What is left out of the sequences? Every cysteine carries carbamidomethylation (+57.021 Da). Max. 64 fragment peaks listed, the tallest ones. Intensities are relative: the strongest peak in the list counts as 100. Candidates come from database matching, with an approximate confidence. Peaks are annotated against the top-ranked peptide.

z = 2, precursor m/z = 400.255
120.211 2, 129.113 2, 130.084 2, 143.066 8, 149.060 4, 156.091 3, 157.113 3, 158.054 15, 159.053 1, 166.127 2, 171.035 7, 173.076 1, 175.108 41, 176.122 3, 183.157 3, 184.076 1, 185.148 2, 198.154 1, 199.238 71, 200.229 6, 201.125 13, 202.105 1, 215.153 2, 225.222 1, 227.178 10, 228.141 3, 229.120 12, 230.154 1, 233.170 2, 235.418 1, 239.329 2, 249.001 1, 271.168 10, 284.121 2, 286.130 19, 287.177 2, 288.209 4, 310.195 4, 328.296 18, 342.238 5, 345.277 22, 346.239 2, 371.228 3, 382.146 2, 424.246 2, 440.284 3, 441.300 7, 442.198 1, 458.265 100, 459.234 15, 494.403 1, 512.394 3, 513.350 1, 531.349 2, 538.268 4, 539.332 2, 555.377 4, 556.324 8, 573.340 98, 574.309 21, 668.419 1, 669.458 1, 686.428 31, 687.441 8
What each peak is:
288.21 → y2 +LR
573.34 → y5 +DLG
287.18 → y5^2+
686.43 → y6 +L
227.18 → b2 +LL
157.11 → y1-18
441.30 → y4-17
556.32 → y5-17
668.42 → y6-18
129.11 → Imm-R
687.44 → y6 isotope
Assignment: LLDLGLR
Confidence: 50%
Runners-up: ILDIGLR, 50%
Neutral mass: 798.495 Da

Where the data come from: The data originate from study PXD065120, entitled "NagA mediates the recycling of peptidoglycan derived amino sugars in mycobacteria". Species of origin: Mycolicibacterium smegmatis. Protein digestion was performed with trypsin. Data acquired on Orbitrap Fusion.